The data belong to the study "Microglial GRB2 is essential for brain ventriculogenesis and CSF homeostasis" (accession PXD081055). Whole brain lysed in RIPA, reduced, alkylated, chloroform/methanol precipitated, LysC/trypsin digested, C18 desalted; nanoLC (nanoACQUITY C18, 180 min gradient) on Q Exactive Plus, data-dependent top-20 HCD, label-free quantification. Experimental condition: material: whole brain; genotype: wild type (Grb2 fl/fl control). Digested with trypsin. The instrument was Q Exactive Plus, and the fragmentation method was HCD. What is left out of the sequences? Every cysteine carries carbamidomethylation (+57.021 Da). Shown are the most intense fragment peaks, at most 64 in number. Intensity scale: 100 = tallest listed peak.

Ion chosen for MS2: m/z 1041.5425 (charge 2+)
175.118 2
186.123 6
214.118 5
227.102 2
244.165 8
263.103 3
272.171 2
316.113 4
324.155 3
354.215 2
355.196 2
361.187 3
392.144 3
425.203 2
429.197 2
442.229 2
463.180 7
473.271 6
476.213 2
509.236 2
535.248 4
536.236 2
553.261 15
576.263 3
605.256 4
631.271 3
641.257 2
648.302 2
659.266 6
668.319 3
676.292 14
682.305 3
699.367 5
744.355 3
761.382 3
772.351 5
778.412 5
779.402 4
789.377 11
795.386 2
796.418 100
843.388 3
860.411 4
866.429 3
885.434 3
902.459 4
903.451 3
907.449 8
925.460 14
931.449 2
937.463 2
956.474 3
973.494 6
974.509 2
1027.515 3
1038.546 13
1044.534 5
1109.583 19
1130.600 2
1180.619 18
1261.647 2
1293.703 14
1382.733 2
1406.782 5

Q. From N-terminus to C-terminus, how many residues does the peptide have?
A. Residues: 19.

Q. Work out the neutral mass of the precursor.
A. Subtract 1.00728 from the m/z and multiply the result by 2: 2081.070 Da.

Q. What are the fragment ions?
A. y2 +PK at 244.17, y4 +TQ at 473.27, y6 +PE at 699.37, y7 +P at 796.42, y8 +E at 925.46, y9 +L at 1038.55, y10 +A at 1109.58, y11 +A at 1180.62, y12 +L at 1293.70, y13 +I at 1406.78, b2 +NV at 214.12, b3 +F at 361.19, b4 +D at 476.21, b5 +E at 605.26, b6 +A at 676.29, b7 +I at 789.38, b8 +L at 902.46, b9 +A at 973.49, b10 +A at 1044.53, y3-H2O at 354.22, y3-NH3 at 355.20, y7-H2O at 778.41, y8-H2O at 907.45, b6-NH3 at 659.27, b7-NH3 at 772.35, b8-NH3 at 885.43, b9-NH3 at 956.47, b10-NH3 at 1027.52, a2 at 186.12, a6 at 648.30, a7 at 761.38, int EP at 227.10, int FD at 263.10, int DEA at 316.11, int EPP at 324.16, int FDE at 392.14, int PPET at 425.20, int DEAI at 429.20, int FDEA at 463.18, int PPETQ at 553.26

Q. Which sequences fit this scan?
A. NVFDEAILAALEPPETQPK
Estimated confidence: 99%
Alternatives: none found

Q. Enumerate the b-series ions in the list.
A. b2, b3, b4, b5, b6, b7, b8, b9 and b10.